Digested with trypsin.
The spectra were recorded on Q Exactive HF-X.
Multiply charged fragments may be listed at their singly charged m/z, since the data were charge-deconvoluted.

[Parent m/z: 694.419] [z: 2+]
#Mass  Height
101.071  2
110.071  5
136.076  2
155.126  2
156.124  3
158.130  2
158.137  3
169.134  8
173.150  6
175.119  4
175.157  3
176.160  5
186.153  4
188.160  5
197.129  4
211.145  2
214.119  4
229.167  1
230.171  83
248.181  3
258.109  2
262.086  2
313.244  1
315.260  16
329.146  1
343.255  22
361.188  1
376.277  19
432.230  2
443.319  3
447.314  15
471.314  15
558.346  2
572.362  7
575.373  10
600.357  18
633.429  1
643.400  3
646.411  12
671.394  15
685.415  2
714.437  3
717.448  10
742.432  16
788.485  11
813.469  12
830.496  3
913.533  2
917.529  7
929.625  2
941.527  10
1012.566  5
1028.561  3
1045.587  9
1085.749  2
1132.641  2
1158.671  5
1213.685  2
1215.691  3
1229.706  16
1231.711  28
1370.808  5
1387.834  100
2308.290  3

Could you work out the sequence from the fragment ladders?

The precursor is at m/z 694.419, its charge is 2+, and its neutral mass is 1386.823 Da.

y series from the C-terminal end, starting value H2O + H+ (19.018):
y1 376.277: +357.259 = K(+229.16)
y2 447.314: +71.037 = A
y3 575.373: +128.059 = Q
y4 646.411: +71.038 = A
y5 717.448: +71.037 = A
y6 788.485: +71.037 = A
y7 917.529: +129.044 = E
y8 1045.587: +128.058 = Q
Between the last y ion and the whole peptide (MH+): 342.24 = L/I with the terminal +229.16

The b series is read from the N-terminus and starts from a proton (1.007):
b1 343.255: +342.248 = L/I with the terminal +229.16
b2 471.314: +128.059 = Q
b3 600.357: +129.043 = E
b4 671.394: +71.037 = A
b5 742.432: +71.038 = A
b6 813.469: +71.037 = A
b7 941.527: +128.058 = Q
b8 1012.566: +71.039 = A
Subtracting water and the last b ion from MH+: 357.25 = K(+229.16)

The match is (+229.16)-LQEAAAQAK(+229.16) (calculated mass 1386.824 Da). Note that the steps do not separate L from I.

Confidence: 99%
Ions assigned:
1387.834 parent
230.171 intact tag
343.255 b1
376.277 y1
600.357 b3
315.260 a1
742.432 b5
447.314 y2
471.314 b2
671.394 b4
646.411 y4
813.469 b6
788.485 y6
575.373 y3
941.527 b7
717.448 y5
1045.587 y8
917.529 y7
572.362 a3
1012.566 b8
214.119 int. AAA
443.319 a2
1028.561 y8-17
714.437 a5
643.400 a4
558.346 y3-17
258.109 int. QE
913.533 a7
685.415 parent-18^2
101.071 immonium Q
329.146 int. QEA